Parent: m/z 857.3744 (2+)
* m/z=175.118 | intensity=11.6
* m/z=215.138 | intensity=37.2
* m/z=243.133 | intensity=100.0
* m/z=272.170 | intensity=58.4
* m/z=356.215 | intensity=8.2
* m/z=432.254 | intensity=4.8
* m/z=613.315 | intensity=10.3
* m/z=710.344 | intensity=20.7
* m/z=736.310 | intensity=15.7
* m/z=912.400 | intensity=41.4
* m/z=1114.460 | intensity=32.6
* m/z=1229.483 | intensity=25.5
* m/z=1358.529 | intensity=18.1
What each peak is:
* 432.254 = y3
* 710.344 = y5
* 912.400 = y7
* 1114.460 = y9
* 1229.483 = y10
* 1358.529 = y11
* 736.310 = y12++
* 243.133 = b2
* 356.215 = b3
* 215.138 = a2
Proposed peptides: {"LEIEN(+0.98)SDSDYDREK": "99%"}
Modified residues: deamidation on N5; Theoretical neutral mass: 1712.7377 Da; Error: -2.0 ppm; Backbone bonds with an ion: 7 of 13; Measured neutral mass: 1712.734 Da; Order taken from the database: L1-E2, S6-D7, S8-D9, Y10-D11, R12-K14

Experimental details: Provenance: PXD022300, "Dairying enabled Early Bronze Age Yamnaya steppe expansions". Sample conditions: organism: Homo sapiens; material: dental calculus (ancient). Enzymatic digestion was performed using trypsin. The instrument used was Q Exactive HF.